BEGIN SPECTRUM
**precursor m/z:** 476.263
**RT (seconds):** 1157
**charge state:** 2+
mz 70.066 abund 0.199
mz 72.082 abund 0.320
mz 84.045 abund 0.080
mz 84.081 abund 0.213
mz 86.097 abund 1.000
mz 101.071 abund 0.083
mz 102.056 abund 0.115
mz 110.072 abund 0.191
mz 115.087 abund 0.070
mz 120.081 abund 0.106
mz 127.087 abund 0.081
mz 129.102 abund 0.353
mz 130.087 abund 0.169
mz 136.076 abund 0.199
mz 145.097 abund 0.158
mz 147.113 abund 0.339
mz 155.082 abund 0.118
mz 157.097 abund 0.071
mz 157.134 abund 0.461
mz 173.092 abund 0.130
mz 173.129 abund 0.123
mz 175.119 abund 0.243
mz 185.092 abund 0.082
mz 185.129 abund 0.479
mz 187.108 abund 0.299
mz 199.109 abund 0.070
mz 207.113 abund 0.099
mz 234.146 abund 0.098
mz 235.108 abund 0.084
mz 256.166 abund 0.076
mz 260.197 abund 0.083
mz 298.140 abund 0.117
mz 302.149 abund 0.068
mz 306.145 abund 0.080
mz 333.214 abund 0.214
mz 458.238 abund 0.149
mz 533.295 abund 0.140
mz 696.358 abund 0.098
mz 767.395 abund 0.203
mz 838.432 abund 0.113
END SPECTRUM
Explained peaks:
ion	m/z
y1	147.113
y2	333.214
y4	533.295
y5	696.358
y6	767.395
y7	838.432
b2	185.129
b3	256.166
y1-H2O	129.102
y1-NH3	130.087
a2	157.134
internal AY-CO	207.113
internal AY	235.108
internal AAY	306.145
imm. E-H2O	84.045
imm. K-NH3	84.081
imm. L/I	86.097
imm. E	102.056
imm. Y	136.076
Putative peptide: LAAYAEK[Carboxymethyl]K
Confidence: likely, 75%
Observed mass: 950.511 Da

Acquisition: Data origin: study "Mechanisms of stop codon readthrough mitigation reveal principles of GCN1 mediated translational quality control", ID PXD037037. Organisms in this study: Caenorhabditis elegans and Homo sapiens. Protein digestion was performed with trypsin. Recorded with HCD fragmentation (instrument: Q Exactive HF).